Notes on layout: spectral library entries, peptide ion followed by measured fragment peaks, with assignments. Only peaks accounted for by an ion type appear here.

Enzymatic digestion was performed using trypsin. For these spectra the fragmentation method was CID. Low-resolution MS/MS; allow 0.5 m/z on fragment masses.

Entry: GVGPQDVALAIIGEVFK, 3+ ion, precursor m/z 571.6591
454.64 20 b10^2
511.37 65 b11^2
522.23 31 y4
558.93 14 b12-18^2
562.15 63 y5-17
579.42 81 y5
596.55 26 b13^2
653.31 8 b7
692.33 28 y6
693.32 7 y6 iso1
710.35 39 b15^2
784.30 16 b16^2
805.33 22 y7
837.51 8 b9
1021.66 100 b11
Confidence: 0.99

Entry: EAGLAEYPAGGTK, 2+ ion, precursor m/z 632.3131
258.14 2 b3
343.21 6 a4
353.14 24 b4-18
354.27 2 b4-18 iso1
362.21 5 y4
371.16 10 b4
414.27 4 a5
424.12 30 b5-18
442.30 7 b5
530.28 48 y6
531.41 4 y6 iso1
532.35 8 y11^2
553.26 21 b6-18
554.24 2 b6-18 iso1
571.30 12 b6
623.04 17 precursor-18^2
675.45 2 y7-18
693.38 70 y7
694.35 10 y7 iso1
716.37 10 b7-18
717.43 2 b7-18 iso1
734.35 10 b7
804.50 2 y8-18
822.40 78 y8
823.43 10 y8 iso1
875.53 3 y9-18
893.46 100 y9
894.48 16 y9 iso1
1006.63 3 y10
1063.58 8 y11
1064.67 2 y11 iso1
1099.49 2 b12-18
Confidence: 0.99

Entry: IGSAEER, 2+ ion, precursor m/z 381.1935
171.11 6 b2
258.13 2 b3
287.13 12 y2-17 or y5-18^2
304.16 3 y2
372.22 100 precursor-18^2
433.22 5 y3
504.29 5 y4
591.32 23 y5
592.38 1 y5 iso1
630.35 2 y6-18
648.37 22 y6
649.34 1 y6 iso1
Confidence: 0.99

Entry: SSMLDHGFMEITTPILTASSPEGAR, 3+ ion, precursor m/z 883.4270
529.33 56 y5
599.92 27 y12^2
616.36 77 y6
617.39 15 y6 iso1
666.54 11 b12-18^2
703.44 100 y7
704.43 16 y7 iso1
717.08 34 b13-18^2
725.91 10 b13^2
756.49 14 y8-18
774.46 43 y8
775.49 10 y8 iso1
822.23 16 y16^2 or b15-18^2
831.14 26 b15^2
857.48 15 b8-18 or y9-18
875.58 56 y9
876.59 10 y9 iso1
929.19 33 b17-18^2
938.12 47 b17^2
961.01 10 y18^2
973.46 20 b18^2
988.69 29 y10
1008.18 50 b19-18^2
1017.25 92 b19^2
1060.76 47 b20^2
1135.66 12 b10
1173.84 11 b22^2
1198.68 39 y12
1199.67 10 y12 iso1
1248.72 24 b11
1349.77 14 b12
1432.75 9 b13-18
1450.75 21 b13
1451.76 14 b13 iso1
Confidence: 0.99

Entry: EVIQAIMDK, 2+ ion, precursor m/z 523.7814
201.09 5 a2
262.12 17 y2
324.23 26 b3-18
342.31 3 b3
353.22 16 y6^2
375.30 3 y3-18
393.24 98 y3
409.83 55 y7^2
452.31 54 b4-18
506.36 56 y4
541.34 4 b5
577.40 100 y5
636.39 80 b6-18
654.50 7 b6
688.44 8 y6-17
705.46 72 y6
785.50 4 b7
818.50 41 y7
Confidence: 0.99